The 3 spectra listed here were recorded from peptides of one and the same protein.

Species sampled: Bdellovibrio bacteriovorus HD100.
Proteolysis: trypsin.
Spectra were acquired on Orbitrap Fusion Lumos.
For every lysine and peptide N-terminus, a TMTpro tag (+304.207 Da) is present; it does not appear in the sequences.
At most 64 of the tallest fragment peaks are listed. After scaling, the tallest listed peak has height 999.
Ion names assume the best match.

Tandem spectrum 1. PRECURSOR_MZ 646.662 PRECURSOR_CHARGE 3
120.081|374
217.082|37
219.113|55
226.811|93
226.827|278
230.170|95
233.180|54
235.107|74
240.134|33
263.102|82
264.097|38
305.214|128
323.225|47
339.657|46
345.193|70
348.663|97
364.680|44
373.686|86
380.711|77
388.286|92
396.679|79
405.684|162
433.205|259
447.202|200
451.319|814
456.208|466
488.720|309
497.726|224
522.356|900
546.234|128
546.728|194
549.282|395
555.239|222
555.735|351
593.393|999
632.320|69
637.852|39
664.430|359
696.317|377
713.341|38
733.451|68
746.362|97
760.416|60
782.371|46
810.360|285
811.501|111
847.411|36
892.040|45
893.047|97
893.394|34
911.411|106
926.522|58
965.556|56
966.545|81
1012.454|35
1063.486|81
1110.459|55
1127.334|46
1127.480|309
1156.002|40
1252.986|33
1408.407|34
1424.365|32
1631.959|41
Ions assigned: imm(F) at 120.081, int. TD at 217.082, int. FA at 219.113, int. DF-CO at 235.107, int. DF at 263.102, cleaved tag at 305.214, y1 at 451.319, y2 at 522.356, b2 at 549.282, y3 at 593.393, b3-CH4SO at 632.320, y4 at 664.430, b3 at 696.317, b4-CH4SO at 746.362, b4 at 810.360, y5 at 811.501, b5-CH4SO at 847.411, b5-H2O at 893.394, b5 at 911.411, y6 at 926.522, b6 at 1012.454, b7-CH4SO at 1063.486, b7-NH3 at 1110.459, b7 at 1127.480
Top candidate: EDM[Oxidation]NTTDFAAAK, very strong, 99%

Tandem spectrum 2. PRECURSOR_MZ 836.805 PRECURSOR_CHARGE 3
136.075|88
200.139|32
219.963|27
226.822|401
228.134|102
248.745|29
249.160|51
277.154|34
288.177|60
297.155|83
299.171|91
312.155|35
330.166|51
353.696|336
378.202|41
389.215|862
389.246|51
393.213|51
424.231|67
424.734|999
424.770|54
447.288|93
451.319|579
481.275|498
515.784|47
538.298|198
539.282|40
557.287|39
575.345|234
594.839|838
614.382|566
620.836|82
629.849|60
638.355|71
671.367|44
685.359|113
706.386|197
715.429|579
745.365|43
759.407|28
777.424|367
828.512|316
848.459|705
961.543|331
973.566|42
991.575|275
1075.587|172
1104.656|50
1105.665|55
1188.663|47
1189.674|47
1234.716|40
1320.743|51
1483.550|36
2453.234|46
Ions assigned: imm(Y) at 136.075, int. LN-CO at 200.139, int. LN at 228.134, int. IY-CO at 249.160, int. IY at 277.154, int. ALN at 299.171, int. LSE-H2O at 312.155, int. LSE at 330.166, int. YLT at 378.202, b2 at 447.288, y1 at 451.319, b3 at 575.345, y2 at 614.382, b4 at 706.386, y3 at 715.429, b5-H2O at 759.407, b5 at 777.424, y4 at 828.512, b6 at 848.459, b7 at 961.543, y5-H2O at 973.566, y5 at 991.575, b8 at 1075.587, y6 at 1104.656, y6 iso1 at 1105.665, b9 at 1188.663, b9 iso1 at 1189.674, y8 at 1320.743
Top candidate: AAQMAALNLSEIYLTYK, very strong, 99%

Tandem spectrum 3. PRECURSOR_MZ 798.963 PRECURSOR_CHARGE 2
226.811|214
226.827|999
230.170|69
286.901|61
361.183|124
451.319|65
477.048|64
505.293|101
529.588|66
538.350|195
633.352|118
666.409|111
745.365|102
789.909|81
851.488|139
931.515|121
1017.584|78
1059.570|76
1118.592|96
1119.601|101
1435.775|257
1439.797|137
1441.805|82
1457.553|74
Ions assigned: y1 at 451.319, b2 at 505.293, y2 at 538.350, b3 at 633.352, y3 at 666.409, y5 at 851.488, b6 at 931.515, b7 at 1059.570
Top candidate: AEQINAQSK, very strong, 99%

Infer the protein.
Uncharacterized protein (Bd2030, Q6MLI0).

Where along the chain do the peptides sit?
AEQINAQSK (86-94), AAQMAALNLSEIYLTYK (135-151), EDMNTTDFAAAK (242-253).

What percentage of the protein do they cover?
Residue count: 38 covered of 268 total (14%).